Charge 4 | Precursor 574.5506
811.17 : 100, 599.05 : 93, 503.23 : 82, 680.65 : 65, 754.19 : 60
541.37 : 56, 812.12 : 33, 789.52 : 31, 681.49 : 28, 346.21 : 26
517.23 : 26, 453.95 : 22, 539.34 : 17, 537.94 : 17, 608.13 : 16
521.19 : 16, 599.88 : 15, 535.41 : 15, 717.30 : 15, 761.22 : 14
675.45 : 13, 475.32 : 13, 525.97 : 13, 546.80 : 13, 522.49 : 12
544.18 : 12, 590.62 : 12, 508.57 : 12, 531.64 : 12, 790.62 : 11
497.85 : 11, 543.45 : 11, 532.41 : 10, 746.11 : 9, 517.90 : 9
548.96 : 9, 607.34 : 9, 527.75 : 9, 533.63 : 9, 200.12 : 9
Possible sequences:
1. AKLTLHGLAQYYM[Oxidation]NVTEAQK	very strong
Mods: oxidation on M13
Molecular formula: C102H163N27O31S
Calculated mass: 2294.1729 Da
Precursor error: +0.2 ppm
Explained intensity: 63%
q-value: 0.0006
Organism: Trypanosoma cruzi
Observed mass: 2294.173 Da
Ion assignments:
b2	200.12
y3	346.21
y4	475.32
b13^3+	503.23
b10-H2O^2+	508.57
b10^2+	517.23
b14^3+	541.37
b11^2+	599.05
y6	675.45
b12^2+	680.65
b19^3+	717.30
b13^2+	754.19
y7	789.52
y7 13C	790.62
b14^2+	811.17

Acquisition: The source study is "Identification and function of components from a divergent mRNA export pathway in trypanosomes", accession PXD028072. Organism(s): Trypanosoma cruzi Dm28c. Experimental condition: strain: Dm28c; treatment: pull-down bait TcSub2. Digestion of the proteins employed trypsin. MS used: LTQ Orbitrap XL ETD. Fragment masses are of low resolution, good to about 0.5 m/z.